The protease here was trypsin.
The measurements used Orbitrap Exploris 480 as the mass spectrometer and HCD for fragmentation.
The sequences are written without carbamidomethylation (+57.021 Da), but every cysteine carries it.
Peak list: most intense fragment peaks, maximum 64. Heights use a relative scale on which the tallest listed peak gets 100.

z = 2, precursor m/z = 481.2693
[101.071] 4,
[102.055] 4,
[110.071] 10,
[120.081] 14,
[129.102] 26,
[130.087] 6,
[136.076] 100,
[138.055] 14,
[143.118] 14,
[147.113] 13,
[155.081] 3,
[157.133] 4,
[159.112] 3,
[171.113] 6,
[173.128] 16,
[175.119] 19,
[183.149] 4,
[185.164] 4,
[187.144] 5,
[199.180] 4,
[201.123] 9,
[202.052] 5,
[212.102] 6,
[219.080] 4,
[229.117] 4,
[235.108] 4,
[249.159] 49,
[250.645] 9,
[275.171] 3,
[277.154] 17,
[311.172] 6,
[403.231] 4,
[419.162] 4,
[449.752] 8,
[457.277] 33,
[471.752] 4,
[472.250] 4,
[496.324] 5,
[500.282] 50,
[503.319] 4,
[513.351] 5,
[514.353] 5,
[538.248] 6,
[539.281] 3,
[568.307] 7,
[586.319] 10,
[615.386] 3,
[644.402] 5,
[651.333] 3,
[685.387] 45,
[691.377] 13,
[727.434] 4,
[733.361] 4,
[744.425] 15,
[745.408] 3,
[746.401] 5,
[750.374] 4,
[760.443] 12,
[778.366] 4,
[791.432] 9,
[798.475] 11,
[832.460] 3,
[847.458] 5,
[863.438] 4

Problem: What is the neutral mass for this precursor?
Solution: 960.524 Da, found by subtracting 1.00728 from the m/z and multiplying the difference by 2.

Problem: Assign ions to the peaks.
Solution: y1 +K at 147.11, y4 +PNV at 457.28, y5 +E at 586.32, y6 +V at 685.39, y7 +L at 798.48, b2 +YL at 277.15, y1-H2O at 129.10, y1-NH3 at 130.09, y5-H2O at 568.31, a2 at 249.16, internal-VE-CO at 201.12, internal-PN at 212.10, internal-VE at 229.12, internal-PNV at 311.17, imm(E) at 102.06, imm(Y) at 136.08

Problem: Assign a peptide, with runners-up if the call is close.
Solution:
  YLVEPNVK	almost certain, 99%
Probable co-eluting peptide: VKDSFNSYPLDR, 3+, precursor 480.91. Ions: y1 at 175.12, y3 at 403.23, y4 at 500.28, y6 at 750.37, b7 at 778.37